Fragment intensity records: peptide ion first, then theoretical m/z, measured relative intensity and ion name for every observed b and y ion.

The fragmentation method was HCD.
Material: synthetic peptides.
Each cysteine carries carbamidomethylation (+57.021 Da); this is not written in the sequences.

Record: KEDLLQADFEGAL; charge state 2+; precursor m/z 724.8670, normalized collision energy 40
132.102 100 y1
203.139 35 y2
258.145 17 b2
260.160 6 y3
364.203 7 b6²⁺
373.172 25 b3
389.203 2 y4
399.721 3 b7²⁺
457.235 2 b8²⁺
486.256 35 b4
599.340 48 b5
727.398 26 b6
798.436 16 b7
913.463 62 b8
1060.531 11 b9
1189.573 3 b10
1246.595 4 b11

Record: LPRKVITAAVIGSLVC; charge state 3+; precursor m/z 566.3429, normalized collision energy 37
179.048 100 y1
278.117 16 y2
440.292 3 b8²⁺
475.811 19 b9²⁺
525.345 31 b10²⁺
581.887 8 b11²⁺
594.409 2 b5
610.398 4 b12²⁺
653.914 4 b13²⁺
707.493 3 b6
879.577 3 b8
950.615 7 b9
1049.683 7 b10
1162.767 1 b11
1306.821 2 b13

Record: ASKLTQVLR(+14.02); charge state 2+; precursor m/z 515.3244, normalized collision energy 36
159.076 5 b2
189.135 26 y1
287.171 6 b3
302.219 22 y2
400.255 12 b4
401.287 8 y3
436.290 14 y7²⁺
479.806 6 y8²⁺
529.346 18 y4
630.393 100 y5
743.477 82 y6
871.572 11 y7

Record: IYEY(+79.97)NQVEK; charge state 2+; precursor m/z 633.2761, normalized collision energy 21
147.113 5 y1
276.155 6 y2
277.155 47 b2
375.224 3 y3
406.197 10 b3
495.202 10 y7²⁺
503.282 2 y4
576.734 70 y8²⁺
617.325 9 y5
649.227 5 b4
860.355 25 y6
891.328 2 b6
989.398 100 y7
990.397 16 b7
1119.439 5 b8
1152.461 21 y8

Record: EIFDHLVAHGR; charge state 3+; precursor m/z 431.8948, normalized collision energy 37
175.119 57 y1
185.103 17 y3²⁺
220.622 4 y4²⁺
232.140 33 y2
243.134 2 b2
270.156 3 y5²⁺
326.698 2 y6²⁺
369.199 35 y3
395.228 20 y7²⁺
440.236 71 y4
452.741 7 y8²⁺
526.275 4 y9²⁺
539.305 100 y5
652.389 71 y6
789.448 7 y7
904.475 2 y8

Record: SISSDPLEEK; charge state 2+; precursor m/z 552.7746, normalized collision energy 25
201.123 32 b2
276.155 2 y2
288.155 4 b3
405.198 1 y3
452.717 3 y8²⁺
490.214 1 b5
509.259 1 y9²⁺
615.335 18 y5
730.362 5 y6
817.394 10 y7
904.426 100 y8

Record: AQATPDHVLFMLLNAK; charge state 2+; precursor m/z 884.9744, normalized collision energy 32
147.113 33 y1
200.103 100 b2
218.150 37 y2
271.140 64 b3
332.193 59 y3
372.188 28 b4
445.277 34 y4
540.777 16 b10²⁺
558.361 14 y5
593.344 21 y10²⁺
606.298 20 b11²⁺
650.858 5 y11²⁺
662.840 7 b12²⁺
689.401 21 y6
699.384 44 y12²⁺
721.326 16 b7
749.908 29 y13²⁺
785.427 10 y14²⁺
820.395 24 b8
836.470 28 y7
933.479 20 b9
949.554 47 y8
1048.622 20 y9
1080.547 26 b10
1185.681 18 y10
1211.588 31 b11
1324.672 36 b12
1397.761 86 y12
1437.756 15 b13
1498.809 9 y13
1551.799 10 b14
1569.846 8 y14

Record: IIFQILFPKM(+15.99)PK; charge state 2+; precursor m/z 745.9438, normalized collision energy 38
147.113 12 y1
227.175 100 b2
244.166 41 y2
374.244 21 b3
382.212 5 y6²⁺
391.201 33 y3
495.296 2 y8²⁺
502.302 35 b4
519.296 7 y4
559.326 2 y9²⁺
615.386 10 b5
616.349 89 y5
632.860 2 y10²⁺
763.417 37 y6
876.501 32 y7
989.585 18 y8
1117.644 5 y9
1264.712 7 y10

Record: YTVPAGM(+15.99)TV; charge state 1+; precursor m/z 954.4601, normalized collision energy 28
366.169 2 y3
423.191 2 y4
532.277 1 b5
591.281 100 y6
690.349 9 y7
736.333 2 b7
837.381 1 b8

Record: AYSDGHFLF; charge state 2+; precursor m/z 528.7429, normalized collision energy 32
166.086 52 y1
235.108 54 b2
279.170 9 y2
322.140 5 b3
389.661 1 b7²⁺
426.239 1 y3
493.224 3 y8²⁺
563.298 10 y4
620.319 15 y5
631.247 13 b6
735.346 15 y6
778.315 22 b7
822.378 100 y7
891.400 12 b8
985.441 8 y8

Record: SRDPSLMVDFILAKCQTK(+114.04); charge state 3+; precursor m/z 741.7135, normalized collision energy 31
244.140 3 b2
261.156 47 y1
328.672 2 b6²⁺
359.167 10 b3
362.203 30 y2
394.192 20 b7²⁺
425.216 2 y6²⁺
443.726 15 b8²⁺
456.220 1 b4
481.758 15 y7²⁺
490.262 5 y3
501.240 36 b9²⁺
538.300 5 y8²⁺
543.252 9 b5
574.774 27 b10²⁺
611.834 2 y9²⁺
631.316 12 b11²⁺
650.293 19 y4
656.336 58 b6
669.348 2 y10²⁺
687.858 3 b12²⁺
723.376 10 b13²⁺
778.388 37 y5
787.377 63 b7
849.425 73 y6
867.439 6 b15²⁺
886.445 21 b8
931.469 9 b16²⁺
962.509 79 y7
981.992 6 b17²⁺
990.500 5 y16²⁺
1001.472 100 b9
1075.593 17 y8
1148.541 61 b10
1222.661 5 y9
1261.625 22 b11
1337.688 6 y10
1374.709 6 b12
1436.757 2 y11
1445.746 5 b13

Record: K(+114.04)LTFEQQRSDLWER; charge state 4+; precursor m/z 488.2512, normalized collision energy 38
175.119 100 y1
304.162 36 y2
356.229 36 b2
457.277 28 b3
481.246 19 y7²⁺
490.241 48 y3
545.275 28 y8²⁺
603.325 43 y4
604.345 28 b4
609.305 55 y9²⁺
673.826 73 y10²⁺
674.336 44 b10²⁺
747.360 58 y11²⁺